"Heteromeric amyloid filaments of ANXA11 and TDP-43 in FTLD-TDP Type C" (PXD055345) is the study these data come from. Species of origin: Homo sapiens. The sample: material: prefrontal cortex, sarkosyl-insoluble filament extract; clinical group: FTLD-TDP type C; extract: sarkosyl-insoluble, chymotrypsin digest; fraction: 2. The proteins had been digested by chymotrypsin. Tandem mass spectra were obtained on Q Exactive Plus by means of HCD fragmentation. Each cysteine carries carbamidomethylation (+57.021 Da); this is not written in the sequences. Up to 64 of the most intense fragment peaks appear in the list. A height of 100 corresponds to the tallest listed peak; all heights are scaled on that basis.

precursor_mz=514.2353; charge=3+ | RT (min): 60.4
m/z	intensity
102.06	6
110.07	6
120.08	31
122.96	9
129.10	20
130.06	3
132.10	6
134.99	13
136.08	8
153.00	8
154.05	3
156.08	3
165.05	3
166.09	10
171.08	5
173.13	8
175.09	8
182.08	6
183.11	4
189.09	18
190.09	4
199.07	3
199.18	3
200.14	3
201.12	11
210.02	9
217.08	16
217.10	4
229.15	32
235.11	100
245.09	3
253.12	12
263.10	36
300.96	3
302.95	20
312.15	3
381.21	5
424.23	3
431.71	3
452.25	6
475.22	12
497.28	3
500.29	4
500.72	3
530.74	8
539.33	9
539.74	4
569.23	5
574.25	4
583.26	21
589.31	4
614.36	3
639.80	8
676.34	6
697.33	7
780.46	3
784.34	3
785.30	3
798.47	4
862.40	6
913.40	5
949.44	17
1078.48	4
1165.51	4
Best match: DFLSESGESHAKSF 0.99
Modifications: none
Calculated mass: 1539.6842 Da
Mass error: -0.1 ppm
Protein match: Double-stranded RNA-specific editase 1 (ADARB1, P78563)
Position in protein: 250-263
Protein's organism: Homo sapiens
Measured neutral mass: 1539.684 Da
Fragment annotation:
166.09  y1
253.12  y2
381.21  y3
452.25  y4
589.31  y5
676.34  y6
862.40  y8
431.71  y8++
949.44  y9
475.22  y9++
1078.48  y10
539.74  y10++
1165.51  y11
583.26  y11++
639.80  y12++
263.10  b2
530.74  y10-H2O++
245.09  b2-H2O
574.25  b5-H2O
235.11  a2
173.13  LS-CO internal
183.11  LS-H2O internal
189.09  SE-CO internal
199.07  SE-H2O internal
200.14  AK internal
201.12  LS internal
217.08  SE internal
424.23  SHAK internal
102.06  E immonium
110.07  H immonium
120.08  F immonium